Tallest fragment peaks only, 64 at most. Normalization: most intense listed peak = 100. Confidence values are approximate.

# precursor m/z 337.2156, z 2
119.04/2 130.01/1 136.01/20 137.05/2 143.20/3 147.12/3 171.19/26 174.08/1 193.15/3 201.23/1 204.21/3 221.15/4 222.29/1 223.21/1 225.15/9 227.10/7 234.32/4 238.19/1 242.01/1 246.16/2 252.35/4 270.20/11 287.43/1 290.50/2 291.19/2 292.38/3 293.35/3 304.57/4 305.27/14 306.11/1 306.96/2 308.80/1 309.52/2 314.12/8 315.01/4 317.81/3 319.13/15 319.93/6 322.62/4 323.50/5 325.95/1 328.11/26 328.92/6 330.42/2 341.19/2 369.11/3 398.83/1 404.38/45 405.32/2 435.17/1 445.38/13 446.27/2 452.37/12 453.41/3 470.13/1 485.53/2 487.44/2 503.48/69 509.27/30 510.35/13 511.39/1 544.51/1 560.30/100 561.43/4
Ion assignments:
143.20: a2
147.12: y1
171.19: b2
204.21: y2
270.20: b3
305.27: y3
328.11: precursor-H2O²⁺
404.38: y4
405.32: y4 isotope
452.37: b5-H2O
453.41: b5-H2O isotope
503.48: y5
509.27: b6-H2O
510.35: b6-H2O isotope
560.30: y6
561.43: y6 isotope
Top hit: IGVVTGK
Assignment confidence: 99%
Modified residues: none
Elemental formula: C30H56N8O9
Precursor error: -0.6 ppm
Cleavages seen: 6 of 6
Neutral mass: 672.417 Da
Residues whose order the peaks leave open: none

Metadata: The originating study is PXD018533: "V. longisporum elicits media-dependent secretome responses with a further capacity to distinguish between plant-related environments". Organism(s): Verticillium longisporum. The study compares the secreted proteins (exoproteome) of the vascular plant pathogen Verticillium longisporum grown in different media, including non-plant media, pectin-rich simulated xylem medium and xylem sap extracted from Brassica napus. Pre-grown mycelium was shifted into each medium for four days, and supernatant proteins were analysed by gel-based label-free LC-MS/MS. Sample conditions: strain: Vl43; material: culture supernatant (exoproteome); medium: simulated xylem medium; time: 4 days in test medium after 4 days pre-culture. The enzyme used for digestion was trypsin. MS/MS on LTQ Orbitrap Velos, fragmentation by CID. Fragment m/z values are accurate only to about 0.5.